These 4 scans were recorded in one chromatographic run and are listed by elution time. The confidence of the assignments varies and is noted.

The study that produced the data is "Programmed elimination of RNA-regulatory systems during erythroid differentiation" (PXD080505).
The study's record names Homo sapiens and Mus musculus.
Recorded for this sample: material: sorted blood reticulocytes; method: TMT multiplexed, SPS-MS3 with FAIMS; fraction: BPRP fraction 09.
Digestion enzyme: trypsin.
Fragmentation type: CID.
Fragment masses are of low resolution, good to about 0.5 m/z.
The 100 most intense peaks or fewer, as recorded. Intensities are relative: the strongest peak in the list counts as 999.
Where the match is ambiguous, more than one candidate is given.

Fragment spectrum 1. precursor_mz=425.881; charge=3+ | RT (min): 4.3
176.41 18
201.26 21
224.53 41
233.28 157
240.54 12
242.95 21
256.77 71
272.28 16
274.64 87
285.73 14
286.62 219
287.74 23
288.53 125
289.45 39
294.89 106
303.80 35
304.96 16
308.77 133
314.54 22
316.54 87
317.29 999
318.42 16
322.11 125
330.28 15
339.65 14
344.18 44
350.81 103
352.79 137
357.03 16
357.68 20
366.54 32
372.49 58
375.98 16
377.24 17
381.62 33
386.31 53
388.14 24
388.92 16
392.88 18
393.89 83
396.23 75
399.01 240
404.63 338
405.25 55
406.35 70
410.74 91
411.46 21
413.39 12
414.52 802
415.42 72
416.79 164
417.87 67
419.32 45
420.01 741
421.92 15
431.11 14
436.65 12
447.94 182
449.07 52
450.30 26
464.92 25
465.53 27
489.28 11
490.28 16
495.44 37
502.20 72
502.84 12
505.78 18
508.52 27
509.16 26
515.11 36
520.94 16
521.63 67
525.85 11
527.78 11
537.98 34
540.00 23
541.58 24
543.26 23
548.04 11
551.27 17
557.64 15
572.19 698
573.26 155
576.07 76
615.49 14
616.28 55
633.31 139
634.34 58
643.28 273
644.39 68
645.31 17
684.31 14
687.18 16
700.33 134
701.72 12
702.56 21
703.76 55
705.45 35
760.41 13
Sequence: (+229.16)-AM(+15.99)QGAGTQE(-18.01)R
Est. probability: 0.50
Could also be: (+229.16)-AM(+15.99)QGAGT(-18.01)QER, probability 0.40
Positional isomers that this scan does not fully resolve.
Precursor neutral mass: 1274.621 Da
Annotation for the leading candidate:
b4(2+)	317.29
y8(2+) or y3	414.52
parent-H2O(3+)	420.01
y5	572.19
y6	643.28
y5(2+)	286.62
y5 isotope	573.26
b4	633.31
b5(2+)	352.79
y7	700.33
y6(2+)	322.11
y7(2+)	350.81
y6 isotope	644.39
b4 isotope	634.34
y4	515.11

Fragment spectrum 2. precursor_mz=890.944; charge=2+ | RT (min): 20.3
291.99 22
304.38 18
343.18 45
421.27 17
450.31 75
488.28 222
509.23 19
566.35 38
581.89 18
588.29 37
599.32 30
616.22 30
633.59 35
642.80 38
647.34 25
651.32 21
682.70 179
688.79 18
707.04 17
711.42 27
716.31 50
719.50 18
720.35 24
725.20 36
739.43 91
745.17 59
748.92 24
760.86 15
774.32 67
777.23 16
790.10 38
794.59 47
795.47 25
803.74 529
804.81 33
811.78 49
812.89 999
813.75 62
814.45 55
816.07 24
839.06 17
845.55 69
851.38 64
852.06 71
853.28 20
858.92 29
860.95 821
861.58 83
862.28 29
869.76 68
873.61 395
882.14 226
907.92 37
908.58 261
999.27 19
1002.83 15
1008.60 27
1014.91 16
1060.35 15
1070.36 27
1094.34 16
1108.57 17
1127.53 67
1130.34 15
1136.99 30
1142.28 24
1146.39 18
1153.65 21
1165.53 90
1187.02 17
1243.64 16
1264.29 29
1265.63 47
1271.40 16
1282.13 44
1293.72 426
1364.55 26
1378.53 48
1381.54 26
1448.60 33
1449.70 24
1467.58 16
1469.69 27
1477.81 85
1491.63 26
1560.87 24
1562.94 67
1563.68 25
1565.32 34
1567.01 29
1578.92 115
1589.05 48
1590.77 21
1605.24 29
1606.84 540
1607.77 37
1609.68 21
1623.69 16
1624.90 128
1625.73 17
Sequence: no peptide assigned
Precursor neutral mass: 1779.873 Da

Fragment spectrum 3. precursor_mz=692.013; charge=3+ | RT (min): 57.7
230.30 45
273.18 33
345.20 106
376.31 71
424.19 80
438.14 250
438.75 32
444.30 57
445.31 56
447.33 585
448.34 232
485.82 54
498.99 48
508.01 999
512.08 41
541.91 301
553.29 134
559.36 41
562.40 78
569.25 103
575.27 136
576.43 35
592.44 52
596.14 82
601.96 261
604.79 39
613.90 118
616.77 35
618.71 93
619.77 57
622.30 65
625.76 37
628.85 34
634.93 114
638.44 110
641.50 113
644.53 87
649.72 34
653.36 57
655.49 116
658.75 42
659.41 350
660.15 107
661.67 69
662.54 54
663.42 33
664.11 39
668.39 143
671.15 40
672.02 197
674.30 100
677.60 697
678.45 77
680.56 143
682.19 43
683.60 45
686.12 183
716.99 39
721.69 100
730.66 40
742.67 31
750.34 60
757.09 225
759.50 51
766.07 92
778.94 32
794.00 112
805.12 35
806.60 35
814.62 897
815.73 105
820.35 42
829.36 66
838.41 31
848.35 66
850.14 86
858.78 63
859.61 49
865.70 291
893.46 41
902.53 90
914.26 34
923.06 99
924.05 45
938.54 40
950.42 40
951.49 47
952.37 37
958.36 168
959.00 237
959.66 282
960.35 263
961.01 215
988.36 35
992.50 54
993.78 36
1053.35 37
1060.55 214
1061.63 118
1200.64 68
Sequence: (+229.16)-DVMIC(+57.02)PDTSLEDAK(+229.16) with a sodium ion in place of a proton (+21.982 Da); the site is not settled
Est. probability: 0.90
Could also be: -
Precursor neutral mass: 2073.017 Da
Annotation:
y7(2+)	508.01
b12(2+)	814.62
y2	447.33
y13(2+)	865.70
y2 isotope	448.34
b11(2+)	757.09
b7	1060.55
parent-H2O(3+)	686.12
b3	575.27
y9(2+)	613.90
b7 isotope	1061.63
b1	345.20
b13(2+)	850.14
y3	562.40
y1	376.31
b5	848.35
y11(2+)	750.34
b2	444.30
b3 isotope	576.43

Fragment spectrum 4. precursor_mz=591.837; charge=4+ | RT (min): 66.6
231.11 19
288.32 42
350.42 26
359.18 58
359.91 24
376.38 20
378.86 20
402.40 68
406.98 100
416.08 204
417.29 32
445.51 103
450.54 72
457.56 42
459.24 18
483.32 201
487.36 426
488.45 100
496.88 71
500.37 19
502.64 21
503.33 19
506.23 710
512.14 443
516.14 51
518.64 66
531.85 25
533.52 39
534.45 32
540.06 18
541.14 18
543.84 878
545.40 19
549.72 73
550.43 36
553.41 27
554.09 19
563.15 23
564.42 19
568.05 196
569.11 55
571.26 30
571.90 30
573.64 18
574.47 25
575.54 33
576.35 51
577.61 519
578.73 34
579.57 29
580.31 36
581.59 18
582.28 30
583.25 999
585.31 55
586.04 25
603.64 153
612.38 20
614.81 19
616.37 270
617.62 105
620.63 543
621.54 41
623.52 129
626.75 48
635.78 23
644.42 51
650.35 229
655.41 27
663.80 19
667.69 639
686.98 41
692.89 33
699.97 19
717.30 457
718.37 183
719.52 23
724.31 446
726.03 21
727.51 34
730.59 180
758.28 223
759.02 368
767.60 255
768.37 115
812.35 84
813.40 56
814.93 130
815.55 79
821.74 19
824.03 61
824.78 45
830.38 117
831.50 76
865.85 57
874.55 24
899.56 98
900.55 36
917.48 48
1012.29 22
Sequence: (+229.16)-ILEAHQNVAQLSLTEAQLR with an M+1 precursor
Est. probability: 0.99
Could also be: -
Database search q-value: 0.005
Precursor neutral mass: 2363.319 Da (M+1 peak)
Annotation:
b10(2+)	667.69
y6	717.30
b11(2+)	724.31
y4	487.36
y5	616.37
b12(2+)	767.60
b12-H2O(2+)	758.28
y3	416.08
b8(2+)	568.05
y6 isotope	718.37
b9(2+)	603.64
b13-H2O(2+)	814.93
y7	830.38
y4 isotope	488.45
y8-H2O	899.56
y7-H2O	812.35
y7 isotope	831.50
b3	585.31
y8	917.48
y8-H2O isotope	900.55